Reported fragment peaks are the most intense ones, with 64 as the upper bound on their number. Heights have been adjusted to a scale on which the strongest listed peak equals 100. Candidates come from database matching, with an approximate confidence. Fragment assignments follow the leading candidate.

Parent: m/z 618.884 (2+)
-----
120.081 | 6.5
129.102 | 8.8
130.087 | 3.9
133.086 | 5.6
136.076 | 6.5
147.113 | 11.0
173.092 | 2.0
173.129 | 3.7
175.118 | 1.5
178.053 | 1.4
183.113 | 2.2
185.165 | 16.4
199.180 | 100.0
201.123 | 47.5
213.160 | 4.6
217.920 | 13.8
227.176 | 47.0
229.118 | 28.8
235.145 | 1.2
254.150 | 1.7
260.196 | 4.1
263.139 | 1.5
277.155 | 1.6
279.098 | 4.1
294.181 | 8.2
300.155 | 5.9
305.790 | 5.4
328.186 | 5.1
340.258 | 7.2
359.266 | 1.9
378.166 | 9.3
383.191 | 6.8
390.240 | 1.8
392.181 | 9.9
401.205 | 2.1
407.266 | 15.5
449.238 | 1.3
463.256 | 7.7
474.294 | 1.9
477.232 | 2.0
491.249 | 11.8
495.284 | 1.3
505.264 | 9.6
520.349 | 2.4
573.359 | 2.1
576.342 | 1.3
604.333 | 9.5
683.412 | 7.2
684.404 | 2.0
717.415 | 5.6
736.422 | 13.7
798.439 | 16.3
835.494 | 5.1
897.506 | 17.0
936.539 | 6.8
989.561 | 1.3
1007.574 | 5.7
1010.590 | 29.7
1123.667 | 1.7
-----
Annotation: immonium F 120.081 | y1-H2O 129.102 | y1-NH3 130.087 | immonium Y 136.076 | y1 147.113 | int(LV-CO) 185.165 | a2 199.180 | int(LV) 213.160 | b2 227.176 | y2-NH3 277.155 | int(DY) 279.098 | y2 294.181 | int(LVD) 328.186 | b3 340.258 | int(VDY) 378.166 | y3-NH3 390.240 | int(DYI) 392.181 | y3 407.266 | int(LVDY) 491.249 | int(DYIL) 505.264 | y4 520.349 | y5 683.412 | b6 717.415 | y6 798.439 | y7 897.506 | y8 1010.590 | y9 1123.667
Possible peptides:
* LILVDYILFK [0.99]
Modifications: none; Molecular formula: C63H101N11O14; Matched intensity: 65%; Bond coverage: 9 of 9; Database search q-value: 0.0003; Species: Homo sapiens; Measured neutral mass: 1235.753 Da; Residues whose order the peaks leave open: none
Likely co-fragmented peptide: DLATVYVDVLK (2+), giving b2 229.118 | y2 260.196 | b3 300.155 | y3 359.266 | b4 401.205 | y4 474.294 | y5 573.359 | y6 736.422 | y7 835.494 | y8 936.539 | y9 1007.574

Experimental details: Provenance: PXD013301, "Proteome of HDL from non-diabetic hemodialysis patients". This sample is of Homo sapiens origin. Sample conditions: material: HDL from plasma; clinical group: hemodialysis, non-diabetic. Protein cleavage by trypsin. The mass spectrometer used for acquisition was Q Exactive.